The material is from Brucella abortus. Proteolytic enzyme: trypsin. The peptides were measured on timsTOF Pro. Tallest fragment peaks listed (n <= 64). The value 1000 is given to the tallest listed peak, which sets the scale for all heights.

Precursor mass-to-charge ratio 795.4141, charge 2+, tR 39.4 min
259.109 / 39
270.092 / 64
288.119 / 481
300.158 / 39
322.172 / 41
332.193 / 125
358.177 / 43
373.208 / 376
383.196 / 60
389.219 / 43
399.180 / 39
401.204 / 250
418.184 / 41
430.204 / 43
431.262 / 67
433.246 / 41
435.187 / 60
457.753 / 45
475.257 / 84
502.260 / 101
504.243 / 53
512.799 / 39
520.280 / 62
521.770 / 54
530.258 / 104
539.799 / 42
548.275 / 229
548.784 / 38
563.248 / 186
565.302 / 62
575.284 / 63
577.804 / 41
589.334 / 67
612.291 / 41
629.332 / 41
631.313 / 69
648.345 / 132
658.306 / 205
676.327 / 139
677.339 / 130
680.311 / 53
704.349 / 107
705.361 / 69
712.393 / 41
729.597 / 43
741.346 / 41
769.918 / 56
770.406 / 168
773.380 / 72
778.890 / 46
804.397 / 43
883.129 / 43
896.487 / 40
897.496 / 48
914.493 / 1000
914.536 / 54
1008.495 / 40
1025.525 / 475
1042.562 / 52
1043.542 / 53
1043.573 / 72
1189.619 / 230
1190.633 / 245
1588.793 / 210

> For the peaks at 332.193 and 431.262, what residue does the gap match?
The residue mass of valine (V) is 99.068, which matches the gap of 99.069.

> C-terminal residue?
K, lysine.

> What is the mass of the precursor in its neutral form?
Take the m/z, subtract 1.00728, multiply what remains by 2, and you get 1588.814 Da.

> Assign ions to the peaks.
914.493 -> y9, 288.119 -> b3, 1025.525 -> y10-NH3, 373.208 -> a4, 401.204 -> b4, 1190.633 -> y11 M+1, 1189.619 -> y11, 548.275 -> b5, 658.306 -> b6-H2O, 676.327 -> b6, 332.193 -> y3, 704.349 -> y7, 530.258 -> b5-H2O, 773.380 -> b7, 431.262 -> y4, 589.334 -> y6, 520.280 -> a5, 383.196 -> b4-H2O, 521.770 -> y10(2+), 504.243 -> DIFQ internal, 1042.562 -> y10, 457.753 -> y9(2+), 389.219 -> IFQ internal, 896.487 -> y9-H2O, 300.158 -> ADI internal

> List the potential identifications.
#1 TADIFQPLDGTVQGK - very high

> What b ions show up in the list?
b3, b4, b5, b6 and b7.